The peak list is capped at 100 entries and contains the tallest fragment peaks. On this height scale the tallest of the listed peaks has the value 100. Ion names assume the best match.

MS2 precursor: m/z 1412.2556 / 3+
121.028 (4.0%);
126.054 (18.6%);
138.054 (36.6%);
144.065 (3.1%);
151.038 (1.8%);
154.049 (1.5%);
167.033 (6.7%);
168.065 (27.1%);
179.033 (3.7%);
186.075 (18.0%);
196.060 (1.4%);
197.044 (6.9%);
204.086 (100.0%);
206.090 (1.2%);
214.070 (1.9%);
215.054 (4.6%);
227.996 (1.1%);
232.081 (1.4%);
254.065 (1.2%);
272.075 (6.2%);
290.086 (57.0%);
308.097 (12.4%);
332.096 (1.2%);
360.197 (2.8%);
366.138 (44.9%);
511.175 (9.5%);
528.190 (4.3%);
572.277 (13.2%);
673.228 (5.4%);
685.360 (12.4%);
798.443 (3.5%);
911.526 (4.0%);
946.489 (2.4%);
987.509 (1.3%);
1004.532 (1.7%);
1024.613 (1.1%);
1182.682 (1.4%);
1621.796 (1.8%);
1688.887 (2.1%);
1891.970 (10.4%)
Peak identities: y3 (360.20) | y5 (572.28) | y6 (685.36) | y7 (798.44) | y8 (911.53) | y9 (1024.61) | y11 (1182.68) | b10 (1004.53) | b10-NH3 (987.51) | ox HexNAc fragment (138.05) | ox HexNAc fragment (144.07) | ox HexNAc-2H2O (168.07) | ox HexNAc-H2O (186.08) | ox HexNAc (204.09) | ox NeuGc-H2O (290.09) | ox NeuGc (308.10) | ox HexHexNAc (366.14) | ox Hex2HexNAc (528.19) | Y1++ (946.49) | Y0 (1688.89) | Y1 (1891.97)
Best hit: YTGN[Glycan:HexNAc4Hex5NeuGc3]ASALLILPDQGR via the M+2 peak, fairly high
PTMs: an N-glycan of composition HexNAc4Hex5NeuGc3 on N4; Formula: C169H274N28O96; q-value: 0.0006; From protein: Serine protease inhibitor A3K (Serpina3k, P07759); Location: 267-282; Organism: Mus musculus; Precursor neutral mass: 4233.745 Da (M+2 peak)

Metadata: Sample species: Mus musculus. Conditions of this sample: material: blood plasma. For digestion, trypsin was used. Which fragmentation method? HCD.